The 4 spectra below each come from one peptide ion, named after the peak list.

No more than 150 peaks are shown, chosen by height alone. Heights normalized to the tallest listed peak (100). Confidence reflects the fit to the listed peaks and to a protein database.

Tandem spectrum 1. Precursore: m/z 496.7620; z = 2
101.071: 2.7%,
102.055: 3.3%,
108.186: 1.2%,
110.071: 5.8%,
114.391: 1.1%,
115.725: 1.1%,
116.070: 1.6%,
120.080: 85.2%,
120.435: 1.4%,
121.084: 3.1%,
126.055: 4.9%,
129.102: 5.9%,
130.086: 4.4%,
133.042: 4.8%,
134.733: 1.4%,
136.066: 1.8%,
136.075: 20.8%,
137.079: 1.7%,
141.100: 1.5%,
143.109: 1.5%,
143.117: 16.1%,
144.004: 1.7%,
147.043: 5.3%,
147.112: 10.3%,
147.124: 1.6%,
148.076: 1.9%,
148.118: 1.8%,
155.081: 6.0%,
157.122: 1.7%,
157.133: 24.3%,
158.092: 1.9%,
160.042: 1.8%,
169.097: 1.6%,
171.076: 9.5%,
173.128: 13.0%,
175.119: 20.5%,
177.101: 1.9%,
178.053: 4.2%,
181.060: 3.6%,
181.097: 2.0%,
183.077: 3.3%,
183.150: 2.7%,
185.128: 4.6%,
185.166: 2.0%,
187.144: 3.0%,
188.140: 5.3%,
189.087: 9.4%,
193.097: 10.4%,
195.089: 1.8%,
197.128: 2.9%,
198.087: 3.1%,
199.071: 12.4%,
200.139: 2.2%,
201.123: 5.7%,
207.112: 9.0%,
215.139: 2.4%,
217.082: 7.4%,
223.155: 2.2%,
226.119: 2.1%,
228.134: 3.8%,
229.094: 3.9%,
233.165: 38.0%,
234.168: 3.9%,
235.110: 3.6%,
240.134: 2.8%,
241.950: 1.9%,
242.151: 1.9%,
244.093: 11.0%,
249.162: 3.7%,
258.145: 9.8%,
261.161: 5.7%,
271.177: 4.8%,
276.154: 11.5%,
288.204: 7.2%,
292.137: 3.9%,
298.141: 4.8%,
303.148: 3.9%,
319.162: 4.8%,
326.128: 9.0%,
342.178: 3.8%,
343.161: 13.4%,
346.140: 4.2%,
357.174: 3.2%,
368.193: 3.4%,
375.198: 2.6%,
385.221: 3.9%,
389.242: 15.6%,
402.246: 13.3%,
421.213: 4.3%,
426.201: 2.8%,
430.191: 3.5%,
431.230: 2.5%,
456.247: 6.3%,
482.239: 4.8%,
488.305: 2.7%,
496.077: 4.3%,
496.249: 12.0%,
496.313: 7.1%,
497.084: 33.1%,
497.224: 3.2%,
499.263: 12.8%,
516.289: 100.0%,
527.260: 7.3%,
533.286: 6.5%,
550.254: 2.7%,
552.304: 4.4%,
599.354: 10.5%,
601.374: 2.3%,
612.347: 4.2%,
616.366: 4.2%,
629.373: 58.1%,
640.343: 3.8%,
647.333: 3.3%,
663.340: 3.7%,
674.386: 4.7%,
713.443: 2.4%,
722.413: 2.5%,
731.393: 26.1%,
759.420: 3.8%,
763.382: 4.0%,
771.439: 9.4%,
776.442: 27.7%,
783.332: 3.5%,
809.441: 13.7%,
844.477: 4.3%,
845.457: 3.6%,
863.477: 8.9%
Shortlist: {"ESFINNLR": 0.99}
Cleavages seen: 7 of 7
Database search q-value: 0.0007
Source protein: Keratin, type II cytoskeletal 1 (KRT1, P04264)
Residues whose order the peaks leave open: none
Ion assignments: 102.055 [a1+]; 120.080 [imm. F]; 121.084 [imm. F iso1]; 158.092 [y1-NH3+]; 175.119 [y1+]; 189.087 [a2+]; 199.071 [b2-H2O+]; 200.139 [internal IN-CO]; 207.112 [internal SF-CO]; 217.082 [b2+]; 228.134 [internal IN]; 229.094 [internal NN]; 233.165 [internal FI-CO]; 234.168 [internal FI-CO iso1]; 235.110 [internal SF]; 261.161 [internal FI]; 271.177 [y2-NH3+]; 288.204 [y2+]; 342.178 [internal INN]; 346.140 [b3-H2O+]; 385.221 [y3-NH3+]; 402.246 [y3+]; 499.263 [y4-NH3+]; 516.289 [y4+]; 612.347 [y5-NH3+]; 629.373 [y5+]; 759.420 [y6-NH3+]; 776.442 [y6+]; 845.457 [y7-H2O+]; 863.477 [y7+]

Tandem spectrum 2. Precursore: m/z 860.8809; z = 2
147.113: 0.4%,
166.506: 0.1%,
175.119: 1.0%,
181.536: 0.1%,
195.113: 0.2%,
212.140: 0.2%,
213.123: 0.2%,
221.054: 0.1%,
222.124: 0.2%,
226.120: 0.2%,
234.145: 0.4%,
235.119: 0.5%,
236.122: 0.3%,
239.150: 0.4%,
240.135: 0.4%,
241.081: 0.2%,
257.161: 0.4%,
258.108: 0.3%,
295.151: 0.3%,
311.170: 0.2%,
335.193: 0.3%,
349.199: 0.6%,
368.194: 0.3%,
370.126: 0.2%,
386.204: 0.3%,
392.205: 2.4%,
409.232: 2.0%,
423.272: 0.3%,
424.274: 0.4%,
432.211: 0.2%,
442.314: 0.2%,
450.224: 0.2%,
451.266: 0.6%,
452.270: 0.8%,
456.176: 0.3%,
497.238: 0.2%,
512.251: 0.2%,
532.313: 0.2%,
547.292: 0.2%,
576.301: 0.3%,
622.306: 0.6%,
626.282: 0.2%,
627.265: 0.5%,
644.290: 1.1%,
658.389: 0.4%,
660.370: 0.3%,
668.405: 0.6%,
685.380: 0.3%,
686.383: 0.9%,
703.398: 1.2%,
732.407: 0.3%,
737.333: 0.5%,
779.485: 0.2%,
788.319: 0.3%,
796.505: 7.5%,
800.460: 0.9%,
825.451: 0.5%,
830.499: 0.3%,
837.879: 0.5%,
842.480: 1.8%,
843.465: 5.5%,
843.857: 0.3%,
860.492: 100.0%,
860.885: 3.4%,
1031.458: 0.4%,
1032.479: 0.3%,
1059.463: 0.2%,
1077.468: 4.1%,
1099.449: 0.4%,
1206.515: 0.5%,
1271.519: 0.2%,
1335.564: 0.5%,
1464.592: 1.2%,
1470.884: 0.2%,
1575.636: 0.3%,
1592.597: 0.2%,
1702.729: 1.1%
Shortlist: {"KQEEEPQDDTAS(+27.99)TSK": 0.85, "something else": 0.15}
Cleavages seen: 10 of 14
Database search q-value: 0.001
Source protein: Nucleolar RNA helicase 2 (Ddx21, Q9JIK5)
Residues whose order the peaks leave open: K1-Q2, P6-D8, T10-A11
Ion assignments: 147.113 [y1+]; 234.145 [y2+]; 239.150 [b2-H2O+]; 240.135 [b2-NH3+]; 257.161 [b2+]; 335.193 [y3+]; 368.194 [b3-H2O+]; 386.204 [b3+]; 432.211 [y4-H2O+]; 450.224 [y4+]; 456.176 [internal PQDD]; 497.238 [b4-H2O+]; 622.306 [y6+]; 626.282 [b5-H2O+]; 627.265 [b5-NH3+]; 644.290 [b5+]; 737.333 [y7+]; 788.319 [y14-NH3++]; 860.885 [parent++]; 1059.463 [y10-H2O+]; 1077.468 [y10+]; 1099.449 [b9+]; 1206.515 [y11+]; 1335.564 [y12+]; 1464.592 [y13+]; 1575.636 [y14-NH3+]

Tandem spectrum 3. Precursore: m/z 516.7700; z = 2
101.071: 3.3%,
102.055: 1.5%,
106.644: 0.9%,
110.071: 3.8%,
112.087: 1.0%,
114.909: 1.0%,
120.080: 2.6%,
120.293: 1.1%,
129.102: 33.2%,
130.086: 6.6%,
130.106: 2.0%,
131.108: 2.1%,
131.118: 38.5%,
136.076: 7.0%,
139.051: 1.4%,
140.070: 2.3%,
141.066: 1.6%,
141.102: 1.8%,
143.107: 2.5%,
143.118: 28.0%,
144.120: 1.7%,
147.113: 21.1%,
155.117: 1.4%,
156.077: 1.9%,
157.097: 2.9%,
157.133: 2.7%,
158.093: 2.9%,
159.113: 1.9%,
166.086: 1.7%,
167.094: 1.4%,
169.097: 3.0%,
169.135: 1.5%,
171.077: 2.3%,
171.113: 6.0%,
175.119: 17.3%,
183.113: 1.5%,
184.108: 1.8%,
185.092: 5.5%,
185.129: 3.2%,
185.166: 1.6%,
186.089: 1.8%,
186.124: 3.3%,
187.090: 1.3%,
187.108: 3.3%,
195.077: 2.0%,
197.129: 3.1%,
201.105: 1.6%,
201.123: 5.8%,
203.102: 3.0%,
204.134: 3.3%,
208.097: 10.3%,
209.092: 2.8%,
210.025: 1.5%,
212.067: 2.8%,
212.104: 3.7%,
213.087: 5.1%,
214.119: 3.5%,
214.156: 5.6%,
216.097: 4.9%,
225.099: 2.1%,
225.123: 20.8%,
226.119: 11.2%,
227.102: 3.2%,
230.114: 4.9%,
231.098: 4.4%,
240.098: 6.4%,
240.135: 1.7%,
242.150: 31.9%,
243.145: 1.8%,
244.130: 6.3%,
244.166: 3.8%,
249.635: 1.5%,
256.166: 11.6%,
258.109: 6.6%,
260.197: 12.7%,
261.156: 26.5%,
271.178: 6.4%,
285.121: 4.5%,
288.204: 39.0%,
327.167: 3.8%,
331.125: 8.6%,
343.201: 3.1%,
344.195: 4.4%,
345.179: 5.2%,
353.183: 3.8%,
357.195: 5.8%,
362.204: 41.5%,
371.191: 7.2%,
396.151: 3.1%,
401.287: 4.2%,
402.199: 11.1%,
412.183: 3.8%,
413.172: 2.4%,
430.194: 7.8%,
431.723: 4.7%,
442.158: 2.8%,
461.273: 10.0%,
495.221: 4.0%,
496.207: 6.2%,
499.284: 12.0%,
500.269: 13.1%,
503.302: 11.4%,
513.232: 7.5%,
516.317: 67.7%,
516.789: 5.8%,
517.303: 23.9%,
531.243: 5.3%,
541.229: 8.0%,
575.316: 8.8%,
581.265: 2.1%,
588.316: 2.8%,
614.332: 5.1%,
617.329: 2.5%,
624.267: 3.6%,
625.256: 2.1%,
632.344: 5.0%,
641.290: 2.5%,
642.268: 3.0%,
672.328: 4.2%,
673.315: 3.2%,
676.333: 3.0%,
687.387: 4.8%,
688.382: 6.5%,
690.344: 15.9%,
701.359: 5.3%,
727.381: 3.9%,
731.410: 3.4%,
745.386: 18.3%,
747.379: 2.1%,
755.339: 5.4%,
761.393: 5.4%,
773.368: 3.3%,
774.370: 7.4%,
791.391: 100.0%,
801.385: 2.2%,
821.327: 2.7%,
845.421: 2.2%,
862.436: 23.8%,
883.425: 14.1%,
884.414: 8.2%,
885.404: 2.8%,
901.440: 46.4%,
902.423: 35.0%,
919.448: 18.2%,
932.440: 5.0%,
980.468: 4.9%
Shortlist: {"IQTS(+27.99)NVTNK": 0.90}
Cleavages seen: 8 of 8
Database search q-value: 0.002
Source protein: RNA-binding protein Raly (Raly, Q64012)
Residues whose order the peaks leave open: none
Ion assignments: 101.071 [imm. Q]; 129.102 [y1-H2O+]; 130.086 [y1-NH3+]; 130.106 [y1-H2O+ iso1]; 147.113 [y1+]; 183.113 [internal VT-H2O]; 186.124 [internal NV-CO]; 201.123 [internal VT]; 212.104 [internal QT-H2O]; 214.119 [internal NV]; 214.156 [a2+]; 216.097 [internal TN]; 225.123 [b2-NH3+]; 230.114 [internal QT]; 242.150 [b2+]; 243.145 [y2-H2O+]; 244.130 [y2-NH3+]; 261.156 [y2+]; 331.125 [internal TS(+27.99)N]; 343.201 [b3+]; 344.195 [y3-H2O+]; 345.179 [y3-NH3+]; 362.204 [y3+]; 430.194 [internal TS(+27.99)NV]; 461.273 [y4+]; 575.316 [y5+]; 672.328 [y6-H2O+]; 673.315 [y6-NH3+]; 690.344 [y6+]; 774.370 [y7-NH3+]; 791.391 [y7+]; 901.440 [y8-H2O+]; 902.423 [y8-NH3+]; 919.448 [y8+]

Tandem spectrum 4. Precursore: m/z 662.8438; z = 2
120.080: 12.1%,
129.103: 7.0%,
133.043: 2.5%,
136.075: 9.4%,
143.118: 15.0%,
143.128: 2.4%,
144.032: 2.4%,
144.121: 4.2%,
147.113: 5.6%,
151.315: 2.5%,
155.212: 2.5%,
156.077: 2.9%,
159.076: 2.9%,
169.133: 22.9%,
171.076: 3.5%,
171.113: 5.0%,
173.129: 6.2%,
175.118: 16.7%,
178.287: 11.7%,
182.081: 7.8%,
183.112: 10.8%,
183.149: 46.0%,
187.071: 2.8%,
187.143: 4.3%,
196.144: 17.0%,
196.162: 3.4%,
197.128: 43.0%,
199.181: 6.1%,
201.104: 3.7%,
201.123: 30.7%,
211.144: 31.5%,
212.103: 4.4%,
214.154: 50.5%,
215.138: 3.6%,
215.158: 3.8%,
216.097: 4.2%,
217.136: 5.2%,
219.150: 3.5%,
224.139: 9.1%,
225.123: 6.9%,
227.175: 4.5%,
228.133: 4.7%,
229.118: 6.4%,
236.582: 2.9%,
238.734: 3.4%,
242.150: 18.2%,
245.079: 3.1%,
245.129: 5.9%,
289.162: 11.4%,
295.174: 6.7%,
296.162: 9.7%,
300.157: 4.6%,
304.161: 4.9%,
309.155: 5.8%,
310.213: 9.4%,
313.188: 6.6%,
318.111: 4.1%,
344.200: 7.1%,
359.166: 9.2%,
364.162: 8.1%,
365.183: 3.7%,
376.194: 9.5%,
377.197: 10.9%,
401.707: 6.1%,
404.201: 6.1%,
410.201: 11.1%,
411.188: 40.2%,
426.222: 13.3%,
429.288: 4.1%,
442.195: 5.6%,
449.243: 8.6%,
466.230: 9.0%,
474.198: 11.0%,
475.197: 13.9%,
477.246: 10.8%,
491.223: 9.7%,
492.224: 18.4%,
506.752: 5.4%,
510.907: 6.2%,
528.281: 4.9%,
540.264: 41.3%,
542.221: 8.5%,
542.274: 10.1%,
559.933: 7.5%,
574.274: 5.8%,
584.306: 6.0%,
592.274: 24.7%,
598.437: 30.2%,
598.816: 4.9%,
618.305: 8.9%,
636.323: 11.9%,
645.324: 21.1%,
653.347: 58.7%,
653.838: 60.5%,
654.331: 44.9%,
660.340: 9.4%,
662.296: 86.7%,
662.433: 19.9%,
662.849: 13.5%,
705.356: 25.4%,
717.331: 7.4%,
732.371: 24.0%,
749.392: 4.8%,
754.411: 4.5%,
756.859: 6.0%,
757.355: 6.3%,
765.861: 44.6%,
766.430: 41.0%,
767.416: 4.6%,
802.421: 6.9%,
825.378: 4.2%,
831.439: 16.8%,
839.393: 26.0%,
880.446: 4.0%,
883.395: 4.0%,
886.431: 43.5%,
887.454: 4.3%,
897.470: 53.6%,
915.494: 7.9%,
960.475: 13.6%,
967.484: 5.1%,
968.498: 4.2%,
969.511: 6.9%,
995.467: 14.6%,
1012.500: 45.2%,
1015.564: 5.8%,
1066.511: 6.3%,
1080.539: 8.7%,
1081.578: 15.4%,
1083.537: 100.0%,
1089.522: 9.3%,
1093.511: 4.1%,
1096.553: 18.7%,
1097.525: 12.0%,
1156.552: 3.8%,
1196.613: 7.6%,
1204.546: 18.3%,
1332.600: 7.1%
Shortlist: {"QLADMLLNHNR": 0.99}
Cleavages seen: 10 of 10
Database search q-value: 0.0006
Source protein: Myb-binding protein 1A (Mybbp1a, Q7TPV4)
Residues whose order the peaks leave open: none
Ion assignments: 159.076 [internal AD-CO]; 175.118 [y1+]; 187.071 [internal AD]; 199.181 [internal LL-CO]; 214.154 [a2+]; 215.158 [a2+ iso1]; 224.139 [b2-H2O+]; 225.123 [b2-NH3+]; 227.175 [internal LL]; 228.133 [internal LN]; 242.150 [b2+]; 289.162 [y2+]; 295.174 [b3-H2O+]; 296.162 [b3-NH3+]; 300.157 [internal LAD]; 313.188 [b3+]; 318.111 [internal ADM]; 410.201 [b4-H2O+]; 411.188 [b4-NH3+]; 426.222 [y3+]; 449.243 [y7++]; 506.752 [y8++]; 540.264 [y4+]; 542.221 [b5-NH3+]; 542.274 [y9++]; 598.816 [y10++]; 636.323 [y5-NH3+]; 653.347 [y5+]; 653.838 [parent-H2O++]; 654.331 [parent-NH3++]; 766.430 [y6+]; 767.416 [b7-H2O+]; 880.446 [y7-NH3+]; 897.470 [y7+]; 995.467 [y8-NH3+]; 1012.500 [y8+]; 1066.511 [y9-NH3+]; 1083.537 [y9+]; 1196.613 [y10+]

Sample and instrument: This one is from Mus musculus. Mouse spermatogonial stem cells were differentiated in vitro for 48 h by co-culture with testicular somatic cells, and lysates were used for pull-down with biotinylated histone H3 peptides. Unmodified H3, H3K9me2 and H3S10ph peptide baits (three replicates each) were compared to identify modification-specific binding proteins. The proteins underwent trypsin digestion. Note that the instrument was Orbitrap Fusion Lumos. Peaks come from MaxQuant's processed lists, in which most multiply charged fragments are given as 1+.